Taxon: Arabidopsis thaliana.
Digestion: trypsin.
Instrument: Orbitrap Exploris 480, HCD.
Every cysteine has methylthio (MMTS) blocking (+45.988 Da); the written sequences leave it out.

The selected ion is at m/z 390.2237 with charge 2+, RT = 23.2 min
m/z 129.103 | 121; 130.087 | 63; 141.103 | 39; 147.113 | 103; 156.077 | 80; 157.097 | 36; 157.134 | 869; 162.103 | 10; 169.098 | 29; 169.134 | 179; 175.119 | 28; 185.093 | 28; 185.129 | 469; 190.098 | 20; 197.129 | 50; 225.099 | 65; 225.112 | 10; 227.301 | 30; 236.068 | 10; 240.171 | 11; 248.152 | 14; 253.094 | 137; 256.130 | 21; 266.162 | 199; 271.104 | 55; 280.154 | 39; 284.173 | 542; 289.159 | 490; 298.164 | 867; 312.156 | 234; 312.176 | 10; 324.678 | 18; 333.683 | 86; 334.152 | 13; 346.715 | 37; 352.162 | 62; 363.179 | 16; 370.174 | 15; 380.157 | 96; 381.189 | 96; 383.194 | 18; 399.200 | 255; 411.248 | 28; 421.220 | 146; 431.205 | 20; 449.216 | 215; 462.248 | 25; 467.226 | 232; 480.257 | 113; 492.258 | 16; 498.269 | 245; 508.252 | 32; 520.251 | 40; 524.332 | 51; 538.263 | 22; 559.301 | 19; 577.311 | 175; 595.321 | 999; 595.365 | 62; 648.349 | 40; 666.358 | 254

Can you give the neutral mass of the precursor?
(m/z − 1.00728) × 2 = 778.433 Da.

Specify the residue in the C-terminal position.
K (lysine).

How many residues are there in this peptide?
It contains 7 residues.

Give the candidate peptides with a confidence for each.
IAPVDHK (99%)

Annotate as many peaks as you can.
y1-18: 129.103
y1-17: 130.087
int. AP-28: 141.103
y1: 147.113
a2: 157.134
int. AP: 169.098
int. PV-28: 169.134
b2: 185.129
int. PV: 197.129
int. DH-28: 225.099
int. DH: 253.094
y2-18: 266.162
y2: 284.173
y5-18(2+): 289.159
y5(2+): 298.164
int. PVD: 312.156
y6-18(2+): 324.678
y6(2+): 333.683
int. VDH: 352.162
y3-18: 381.189
int. APVD: 383.194
y3: 399.200
int. PVDH: 449.216
y4-18: 480.257
y4: 498.269
y5-18: 577.311
y5: 595.321
y6-18: 648.349
y6: 666.358

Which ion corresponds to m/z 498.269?
m/z 498.269 corresponds to y4, i.e. the last 4 residues (VDHK), charge 1+.

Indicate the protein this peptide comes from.
Methylcrotonoyl-CoA carboxylase beta chain, mitochondrial (MCCB, Q9LDD8), residues 344 to 350; it is shared, with other genes numbering 1.